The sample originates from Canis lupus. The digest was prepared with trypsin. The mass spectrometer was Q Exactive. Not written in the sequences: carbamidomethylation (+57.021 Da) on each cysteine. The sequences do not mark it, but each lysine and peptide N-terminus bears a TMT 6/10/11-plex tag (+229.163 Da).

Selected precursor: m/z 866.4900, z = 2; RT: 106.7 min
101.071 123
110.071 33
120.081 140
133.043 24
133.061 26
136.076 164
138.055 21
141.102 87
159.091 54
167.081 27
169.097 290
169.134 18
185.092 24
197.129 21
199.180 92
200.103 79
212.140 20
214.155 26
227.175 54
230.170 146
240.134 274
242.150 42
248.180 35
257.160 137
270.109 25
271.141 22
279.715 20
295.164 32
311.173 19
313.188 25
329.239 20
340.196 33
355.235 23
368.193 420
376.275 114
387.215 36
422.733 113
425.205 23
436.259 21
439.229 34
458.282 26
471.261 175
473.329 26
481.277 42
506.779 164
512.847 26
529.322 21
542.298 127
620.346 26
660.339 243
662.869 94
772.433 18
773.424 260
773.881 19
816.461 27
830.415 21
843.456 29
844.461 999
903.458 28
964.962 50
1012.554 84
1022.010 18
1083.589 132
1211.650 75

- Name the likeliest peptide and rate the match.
  VESDIAPAAQLLIY (prob. 0.99)

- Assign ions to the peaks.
  * 101.07 = immonium Q
* 136.08 = immonium Y
* 230.17 = intact tag
* 240.13 = int(APA)
* 271.14 = int(AAQ)
* 295.16 = y2
* 311.17 = int(APAA)
* 313.19 = int(AQL)
* 329.24 = b1
* 355.24 = int(QLL)
* 368.19 = int(PAAQ)
* 458.28 = b2
* 481.28 = int(PAAQL)
* 660.34 = b4
* 773.42 = b5
* 844.46 = b6
* 1012.55 = b8
* 1083.59 = b9
* 1211.65 = b10

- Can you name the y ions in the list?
  y2.

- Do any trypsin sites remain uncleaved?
  None present.

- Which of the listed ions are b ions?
  b1, b2, b4, b5, b6, b8, b9 and b10.

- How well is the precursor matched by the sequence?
  Using the theoretical m/z of 866.4901, one obtains an error of -0.2 ppm.